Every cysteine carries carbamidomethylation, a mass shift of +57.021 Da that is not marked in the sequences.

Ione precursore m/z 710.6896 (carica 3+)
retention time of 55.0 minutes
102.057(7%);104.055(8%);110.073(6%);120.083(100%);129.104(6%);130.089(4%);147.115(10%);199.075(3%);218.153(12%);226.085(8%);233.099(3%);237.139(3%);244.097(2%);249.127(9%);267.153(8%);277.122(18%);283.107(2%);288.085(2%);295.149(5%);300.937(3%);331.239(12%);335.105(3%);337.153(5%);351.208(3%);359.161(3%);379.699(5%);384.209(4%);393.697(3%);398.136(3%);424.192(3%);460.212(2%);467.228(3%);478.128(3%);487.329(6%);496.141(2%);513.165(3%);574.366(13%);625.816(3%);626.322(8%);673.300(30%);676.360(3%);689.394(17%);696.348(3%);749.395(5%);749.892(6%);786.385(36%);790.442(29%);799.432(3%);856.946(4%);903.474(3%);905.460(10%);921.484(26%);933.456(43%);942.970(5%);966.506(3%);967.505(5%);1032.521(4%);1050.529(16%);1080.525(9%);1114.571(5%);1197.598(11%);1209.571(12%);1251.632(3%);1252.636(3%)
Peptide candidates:
  TREGNDLFFEMTDSGVIAK: secure, 99%
Theoretical neutral mass: 2129.0099 Da | Error: +17.4 ppm | Intensity explained: 81% | Bond coverage: 12 of 18 | Species: Brochothrix thermosphacta | Observed mass: 2129.047 Da | Stretches of unproven order: T1-D6, G15-V16
Peaks accounted for:
imm E	102.057
imm M	104.055
imm F	120.083
y1-18	129.104
y1-17	130.089
y1	147.115
y2	218.153
internal-MT	233.099
internal-FE-28	249.127
internal-FF-28	267.153
internal-FE	277.122
internal-FF	295.149
y3	331.239
b6(2+)	337.153
internal-DSGV	359.161
b7(2+)	393.697
internal-FFE	424.192
b8(2+)	467.228
y5	487.329
y6	574.366
b6	673.300
y7	689.394
b7	786.385
y8	790.442
y9-18	903.474
a8	905.460
y9	921.484
b8	933.456
y10-18	1032.521
y10	1050.529
b9	1080.525
y11	1197.598
b10	1209.571

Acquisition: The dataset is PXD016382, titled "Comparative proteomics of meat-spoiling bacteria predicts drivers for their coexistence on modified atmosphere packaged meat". Experimental condition: material: bacterial cells; medium: meat simulation medium; time: exponential growth phase. Digestion of the proteins employed trypsin. Tandem mass spectra were obtained on Q Exactive HF-X by means of HCD fragmentation.